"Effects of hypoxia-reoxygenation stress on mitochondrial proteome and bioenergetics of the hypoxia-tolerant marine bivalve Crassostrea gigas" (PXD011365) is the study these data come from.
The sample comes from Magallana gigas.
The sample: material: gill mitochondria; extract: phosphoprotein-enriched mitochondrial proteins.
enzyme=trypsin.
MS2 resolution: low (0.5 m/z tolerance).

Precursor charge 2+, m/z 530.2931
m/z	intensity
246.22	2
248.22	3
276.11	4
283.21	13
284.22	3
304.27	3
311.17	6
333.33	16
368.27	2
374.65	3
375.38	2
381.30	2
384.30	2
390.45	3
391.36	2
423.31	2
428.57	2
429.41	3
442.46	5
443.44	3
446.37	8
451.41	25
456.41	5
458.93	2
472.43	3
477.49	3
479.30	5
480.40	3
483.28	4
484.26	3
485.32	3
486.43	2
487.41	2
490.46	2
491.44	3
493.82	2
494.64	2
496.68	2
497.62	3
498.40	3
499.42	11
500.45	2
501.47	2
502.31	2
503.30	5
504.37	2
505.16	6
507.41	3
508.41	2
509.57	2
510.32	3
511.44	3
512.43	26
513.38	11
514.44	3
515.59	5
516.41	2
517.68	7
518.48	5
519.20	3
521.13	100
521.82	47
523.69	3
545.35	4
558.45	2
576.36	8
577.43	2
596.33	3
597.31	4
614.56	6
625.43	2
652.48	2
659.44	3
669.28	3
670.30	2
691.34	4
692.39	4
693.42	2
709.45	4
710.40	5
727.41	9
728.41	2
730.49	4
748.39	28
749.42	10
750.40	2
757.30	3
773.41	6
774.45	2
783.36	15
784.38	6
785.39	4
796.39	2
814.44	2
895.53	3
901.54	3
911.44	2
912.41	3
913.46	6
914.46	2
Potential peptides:
  GTQNNVISVK [99%]
Molecular formula: C44H78N14O16 | Cleavages seen: 7 of 9 | Residues the ladder does not order: G1-T2, S8-V9
Peaks accounted for: 333.33 is y3; 446.37 is y4; 545.35 is y5; 659.44 is y6; 773.41 is y7; 901.54 is y8; 451.41 is y8(2+); 727.41 is b7; 913.46 is b9; 596.33 is b6-H2O; 597.31 is b6-NH3; 709.45 is b7-H2O; 710.40 is b7-NH3; 895.53 is b9-H2O; 521.13 is precursor-H2O(2+); 728.41 is b7 isotope; 774.45 is y7 isotope; 914.46 is b9 isotope